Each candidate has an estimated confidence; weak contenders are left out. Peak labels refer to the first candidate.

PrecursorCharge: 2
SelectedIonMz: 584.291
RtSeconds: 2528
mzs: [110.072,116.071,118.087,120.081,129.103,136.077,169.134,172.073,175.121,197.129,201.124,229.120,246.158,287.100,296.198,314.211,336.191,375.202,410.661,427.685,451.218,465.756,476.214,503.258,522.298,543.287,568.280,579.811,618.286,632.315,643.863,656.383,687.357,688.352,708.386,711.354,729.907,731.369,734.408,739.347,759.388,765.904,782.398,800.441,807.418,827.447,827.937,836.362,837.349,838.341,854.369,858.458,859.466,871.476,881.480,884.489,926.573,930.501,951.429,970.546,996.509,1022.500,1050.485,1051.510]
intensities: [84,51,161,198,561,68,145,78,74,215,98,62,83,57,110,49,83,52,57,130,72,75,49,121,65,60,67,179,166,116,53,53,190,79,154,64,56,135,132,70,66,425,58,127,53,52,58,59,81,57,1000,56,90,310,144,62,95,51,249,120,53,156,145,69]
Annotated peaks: {"118.09": "y1", "314.21": "y3", "451.22": "y4", "734.41": "y7", "881.48": "y8", "996.51": "y9", "172.07": "b2", "287.10": "b3", "854.37": "b8", "951.43": "b9", "1050.49": "b10", "296.20": "y3-H2O", "836.36": "b8-H2O", "837.35": "b8-NH3", "1022.50": "a10", "120.08": "imm(F)"}
Possible identities: {"NGDFGLIDPVV + a sodium ion in place of a proton (+21.982 Da) (site open)": "90%"}
Source protein: Ribosome hibernation promoting factor (yfiA, Q72BK6); Position in protein: 169-179; Species: Nitratidesulfovibrio vulgaris

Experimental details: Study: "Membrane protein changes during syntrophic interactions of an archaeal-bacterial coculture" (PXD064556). Organisms in this study: Nitratidesulfovibrio vulgaris str. Hildenborough and Methanococcus maripaludis S2. Digestion of the proteins employed trypsin. Instrument: Orbitrap Exploris 480, HCD.